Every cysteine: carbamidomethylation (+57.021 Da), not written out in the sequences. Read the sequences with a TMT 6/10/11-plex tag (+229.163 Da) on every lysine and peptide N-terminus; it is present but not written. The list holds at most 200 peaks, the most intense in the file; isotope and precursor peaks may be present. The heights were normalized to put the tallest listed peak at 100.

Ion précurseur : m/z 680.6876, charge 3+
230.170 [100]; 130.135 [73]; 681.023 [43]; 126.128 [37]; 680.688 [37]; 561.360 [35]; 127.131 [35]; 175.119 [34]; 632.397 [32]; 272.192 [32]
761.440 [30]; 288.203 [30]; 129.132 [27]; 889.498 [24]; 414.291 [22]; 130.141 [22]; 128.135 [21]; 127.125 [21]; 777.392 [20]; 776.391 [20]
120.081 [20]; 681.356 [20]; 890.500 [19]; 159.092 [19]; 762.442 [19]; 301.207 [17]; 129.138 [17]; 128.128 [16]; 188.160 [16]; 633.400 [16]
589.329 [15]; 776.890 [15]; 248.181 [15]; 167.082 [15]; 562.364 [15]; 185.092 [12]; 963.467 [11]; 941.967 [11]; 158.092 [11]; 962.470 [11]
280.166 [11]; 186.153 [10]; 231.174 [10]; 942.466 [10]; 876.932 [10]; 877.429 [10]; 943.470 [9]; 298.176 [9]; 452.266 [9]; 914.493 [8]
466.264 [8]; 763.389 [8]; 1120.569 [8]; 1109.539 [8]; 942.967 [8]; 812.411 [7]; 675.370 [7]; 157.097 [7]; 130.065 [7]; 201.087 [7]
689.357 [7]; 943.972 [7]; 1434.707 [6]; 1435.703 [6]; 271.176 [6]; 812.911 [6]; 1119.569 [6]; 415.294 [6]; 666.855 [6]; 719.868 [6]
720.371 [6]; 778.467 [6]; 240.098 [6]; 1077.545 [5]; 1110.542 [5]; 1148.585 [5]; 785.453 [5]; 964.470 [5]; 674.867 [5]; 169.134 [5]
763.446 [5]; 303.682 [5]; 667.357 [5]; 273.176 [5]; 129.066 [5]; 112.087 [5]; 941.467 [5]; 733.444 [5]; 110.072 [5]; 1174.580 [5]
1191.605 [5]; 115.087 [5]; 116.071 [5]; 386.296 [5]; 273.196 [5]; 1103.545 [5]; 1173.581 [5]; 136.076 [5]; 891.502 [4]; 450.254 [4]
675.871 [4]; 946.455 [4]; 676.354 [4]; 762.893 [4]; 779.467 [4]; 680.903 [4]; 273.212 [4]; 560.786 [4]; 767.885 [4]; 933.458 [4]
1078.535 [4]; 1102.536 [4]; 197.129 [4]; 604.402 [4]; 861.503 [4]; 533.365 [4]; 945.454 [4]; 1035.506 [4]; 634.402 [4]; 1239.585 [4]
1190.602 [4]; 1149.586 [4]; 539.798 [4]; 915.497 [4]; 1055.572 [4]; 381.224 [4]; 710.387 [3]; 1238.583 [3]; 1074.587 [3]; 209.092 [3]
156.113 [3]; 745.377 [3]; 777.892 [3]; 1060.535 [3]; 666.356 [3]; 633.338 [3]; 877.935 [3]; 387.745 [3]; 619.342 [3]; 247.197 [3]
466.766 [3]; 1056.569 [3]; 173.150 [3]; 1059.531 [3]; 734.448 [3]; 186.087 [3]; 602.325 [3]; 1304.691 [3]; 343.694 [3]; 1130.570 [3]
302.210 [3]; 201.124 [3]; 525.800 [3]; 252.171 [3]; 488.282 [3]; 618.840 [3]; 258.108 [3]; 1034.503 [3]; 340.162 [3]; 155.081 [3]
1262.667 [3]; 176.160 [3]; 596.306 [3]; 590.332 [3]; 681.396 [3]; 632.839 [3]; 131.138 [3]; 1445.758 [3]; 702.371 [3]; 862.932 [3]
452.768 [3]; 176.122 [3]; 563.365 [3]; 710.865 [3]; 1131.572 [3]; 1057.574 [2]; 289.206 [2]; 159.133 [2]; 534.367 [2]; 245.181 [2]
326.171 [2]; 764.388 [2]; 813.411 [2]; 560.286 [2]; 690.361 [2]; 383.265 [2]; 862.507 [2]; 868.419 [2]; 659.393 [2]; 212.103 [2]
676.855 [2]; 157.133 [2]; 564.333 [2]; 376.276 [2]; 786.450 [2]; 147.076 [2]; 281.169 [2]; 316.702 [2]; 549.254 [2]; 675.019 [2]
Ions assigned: tag ion (230.170) | reporter (130.135) | prec^3 iso1 (681.023) | reporter (126.128) | prec^3 (680.688) | reporter (127.131) | y1 (175.119) | y2 (288.203) | reporter (129.132) | reporter (130.141) | reporter (128.135) | reporter (127.125) | y7 (776.391) | imm(F) (120.081) | prec^3 iso2 (681.356) | imm(W) (159.092) | reporter (129.138) | reporter (128.128) | b3-17 (589.329) | y8 iso1 (963.467) | y1-17 (158.092) | y8 (962.470) | tag ion iso1 (231.174) | b13^2 (876.932) | b13^2 iso1 (877.429) | b6-17 (914.493) | b6^2 (466.264) | y9 (1109.539) | b12^2 (812.411) | y6 (689.357) | y12 (1434.707) | y12 iso1 (1435.703) | y2-17 (271.176) | b12^2 iso1 (812.911) | b10^2 (719.868) | b10^2 iso1 (720.371) | y9 iso1 (1110.542) | b5-17 (785.453) | y8 iso2 (964.470) | b3^2 (303.682) | imm(R-17) (112.087) | imm(Y) (136.076) | b2 (450.254) | b9^2 (676.354) | b11-18^2 (767.885) | y10 iso1 (1239.585) | b7^2 (539.798) | b6-17 iso1 (915.497) | y10 (1238.583) | b8^2 iso1 (633.338) | b13^2 iso2 (877.935) | b6^2 iso1 (466.766) | y5 (602.325) | b4-17^2 (343.694) | y4 (488.282) | b3-17 iso1 (590.332) | b8^2 (632.839) | reporter (131.138) | y1 iso1 (176.122) | b10-18^2 (710.865) | y2 iso1 (289.206) | int(PVE) (326.171) | b12^2 iso2 (813.411) | y6 iso1 (690.361) | b13-17^2 (868.419) | b9^2 iso1 (676.855) | b5-17 iso1 (786.450) | prec-17^3 (675.019)
Peptide: GYRPVEFWSSNAELR [99%]
Theoretical neutral mass: 2039.0428 Da | Bonds covered: 12 of 14 | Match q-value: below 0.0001 | Precursor neutral mass: 2039.041 Da

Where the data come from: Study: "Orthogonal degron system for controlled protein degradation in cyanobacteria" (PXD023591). This one is from Synechococcus elongatus PCC 7942 = FACHB-805. Experimental condition: strain: PCC 7942; method: TMT labelling, nanoLC-MS/MS Q Exactive HF-X, HCD DDA; mixed conditions: uninduced, 2 h induced, 4 h induced degron system (3 replicates each). The digestion used trypsin.